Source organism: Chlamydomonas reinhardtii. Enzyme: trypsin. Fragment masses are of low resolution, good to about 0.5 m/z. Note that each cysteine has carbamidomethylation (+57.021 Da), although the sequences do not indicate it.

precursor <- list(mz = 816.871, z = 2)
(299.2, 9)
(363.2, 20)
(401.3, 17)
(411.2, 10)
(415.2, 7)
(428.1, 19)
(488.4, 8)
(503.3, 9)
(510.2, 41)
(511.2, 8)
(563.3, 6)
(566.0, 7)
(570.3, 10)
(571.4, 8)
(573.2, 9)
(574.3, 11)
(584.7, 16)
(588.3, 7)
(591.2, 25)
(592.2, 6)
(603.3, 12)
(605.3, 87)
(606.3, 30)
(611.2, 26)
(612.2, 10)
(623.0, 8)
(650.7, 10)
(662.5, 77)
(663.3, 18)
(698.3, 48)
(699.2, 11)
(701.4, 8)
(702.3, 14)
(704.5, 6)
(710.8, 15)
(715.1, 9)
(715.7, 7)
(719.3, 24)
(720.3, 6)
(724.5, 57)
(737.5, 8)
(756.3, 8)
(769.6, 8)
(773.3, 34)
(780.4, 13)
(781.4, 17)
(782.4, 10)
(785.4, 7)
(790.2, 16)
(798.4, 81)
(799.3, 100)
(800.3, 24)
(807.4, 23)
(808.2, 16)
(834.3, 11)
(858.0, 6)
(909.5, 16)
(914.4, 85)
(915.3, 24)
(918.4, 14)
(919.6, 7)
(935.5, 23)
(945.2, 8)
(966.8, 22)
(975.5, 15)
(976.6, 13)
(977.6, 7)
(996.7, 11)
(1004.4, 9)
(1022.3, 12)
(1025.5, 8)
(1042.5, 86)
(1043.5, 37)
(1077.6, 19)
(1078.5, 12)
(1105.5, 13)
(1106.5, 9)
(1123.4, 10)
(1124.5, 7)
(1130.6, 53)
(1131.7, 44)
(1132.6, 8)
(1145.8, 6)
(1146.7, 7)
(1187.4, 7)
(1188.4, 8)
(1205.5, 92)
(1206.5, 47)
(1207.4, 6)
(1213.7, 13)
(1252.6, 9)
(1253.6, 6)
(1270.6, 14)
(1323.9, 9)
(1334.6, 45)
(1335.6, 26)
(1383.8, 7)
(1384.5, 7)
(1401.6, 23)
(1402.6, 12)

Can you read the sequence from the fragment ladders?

A precursor at m/z 816.871 with charge 2+ means a neutral mass of 1631.727 Da.

Here is the y series, read from the C-terminus and starting from water plus a proton (19.018):
y 363.2: +344.2 = residues not identified by this step
y 510.2: +147.0 = F
y 611.2: +101.0 = T
y 698.3: +87.1 = S
y 799.3: +101.0 = T
y 914.4: +115.1 = D
y 1042.5: +128.1 = K/Q
y 1205.5: +163.0 = Y
y 1334.6: +129.1 = E
What is left from the last y ion to MH+: 298.1 = residues not identified by this step

b ladder (N-terminus first), start = proton (1.007):
b 299.2: +298.2 = residues not identified by this step
b 428.1: +128.9 = E
b 591.2: +163.1 = Y
b 719.3: +128.1 = K/Q
b 834.3: +115.0 = D
b 935.5: +101.2 = T
b 1022.3: +86.8 = S
b 1123.4: +101.1 = T
b 1270.6: +147.2 = F
b 1401.6: +131.0 = M
What remains between the final b ion and the whole peptide (MH+, less water)? 213.1 = possibly G + R, or N + V (order not shown)

From these steps alone: {298.2}EY(K/Q)DTSTFM{213.1}.

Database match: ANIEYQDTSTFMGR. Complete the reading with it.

298.2: ANI, 298.164 by calculation
213.1: GR, 213.123 by calculation
The whole peptide comes to 1631.725 Da, against 1631.727 measured.

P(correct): 0.99
Marked peaks: 363.2 (y3), 510.2 (y4), 611.2 (y5), 698.3 (y6), 799.3 (y7), 914.4 (y8), 1042.5 (y9), 1205.5 (y10), 603.3 (y10²⁺), 1334.6 (y11), 724.5 (y12²⁺), 299.2 (b3), 428.1 (b4), 591.2 (b5), 719.3 (b6), 834.3 (b7), 935.5 (b8), 1022.3 (b9), 1123.4 (b10), 1270.6 (b11), 1401.6 (b12), 1025.5 (y9-NH3), 1187.4 (y10-H2O), 411.2 (b4-NH3), 573.2 (b5-H2O), 574.3 (b5-NH3), 701.4 (b6-H2O), 702.3 (b6-NH3), 918.4 (b8-NH3), 1004.4 (b9-H2O), 1105.5 (b10-H2O), 1384.5 (b12-NH3), 563.3 (a5), 781.4 (y13²⁺ or y7-H2O), 511.2 (y4 iso1), 592.2 (b5 iso1), 612.2 (y5 iso1), 699.2 (y6 iso1), 720.3 (b6 iso1), 800.3 (y7 iso1), 915.3 (y8 iso1), 919.6 (b8-NH3 iso1), 1043.5 (y9 iso1), 1106.5 (b10-H2O iso1), 1124.5 (b10 iso1), 1206.5 (y10 iso1), 1335.6 (y11 iso1), 1402.6 (b12 iso1)